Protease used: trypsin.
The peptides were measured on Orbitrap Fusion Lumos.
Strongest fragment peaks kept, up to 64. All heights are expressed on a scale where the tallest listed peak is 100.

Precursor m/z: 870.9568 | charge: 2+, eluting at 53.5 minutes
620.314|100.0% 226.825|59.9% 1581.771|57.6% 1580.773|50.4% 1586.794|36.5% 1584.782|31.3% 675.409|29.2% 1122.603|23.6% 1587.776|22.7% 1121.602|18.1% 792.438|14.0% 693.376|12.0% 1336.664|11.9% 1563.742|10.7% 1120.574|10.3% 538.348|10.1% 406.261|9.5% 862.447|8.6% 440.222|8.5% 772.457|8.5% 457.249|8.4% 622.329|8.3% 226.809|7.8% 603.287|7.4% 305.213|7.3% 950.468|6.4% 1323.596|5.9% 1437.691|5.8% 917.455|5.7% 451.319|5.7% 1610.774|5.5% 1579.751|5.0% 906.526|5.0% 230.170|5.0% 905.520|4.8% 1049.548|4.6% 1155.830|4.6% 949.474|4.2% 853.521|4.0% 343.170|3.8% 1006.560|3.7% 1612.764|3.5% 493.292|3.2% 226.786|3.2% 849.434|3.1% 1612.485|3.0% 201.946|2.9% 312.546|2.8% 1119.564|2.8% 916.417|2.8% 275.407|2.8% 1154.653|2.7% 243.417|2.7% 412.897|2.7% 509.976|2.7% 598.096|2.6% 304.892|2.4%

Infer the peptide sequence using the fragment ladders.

The precursor sits at m/z 870.9568 with charge 2+, so the neutral mass is 1739.899 Da.

y series, reading in from the C-terminus, initial value water plus a proton (19.018):
y 457.249: +438.231 = residues not identified by this step
y 620.314: +163.065 = Y
y 949.474: +329.160 = residues not identified by this step
y 1119.564: +170.090 = a gap, perhaps A + V, or G + L/I
What remains between the final y ion and the whole peptide (MH+)? 621.34 = a gap, perhaps M + W, after taking off the terminal +304.21

From the N-terminus, the b series, with one proton (1.007) as its origin:
b1 406.261: +405.254 = T with the terminal +304.21
b2 493.292: +87.031 = S
b3 622.329: +129.037 = E
b4 693.376: +71.047 = A
b5 792.438: +99.062 = V
b6 905.520: +113.082 = L/I
b7 1006.560: +101.040 = T
b8 1121.602: +115.042 = D

The steps fix (tmtpro)-TSEAVLTDY[438.231 Da], where a mass stands for residues that they leave open. Mass does not tell L from I, so L stands for either.

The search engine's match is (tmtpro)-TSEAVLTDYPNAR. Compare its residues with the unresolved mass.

- PNAR: calculated 438.234, observed 438.231
The whole peptide comes to 1739.901 Da, against 1739.899 measured.

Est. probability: 0.99
Interpreted peaks: cleaved tag 305.21, y3-NH3 343.17, b1 406.26, y4-NH3 440.22, y4 457.25, b2 493.29, y5-NH3 603.29, y5 620.31, b3 622.33, b4 693.38, b5 792.44, parent-NH3²⁺ 862.45, b6 905.52, b6 13C 906.53, y8 949.47, b7 1006.56, y10 1119.56, b8 1121.60, b8 13C 1122.60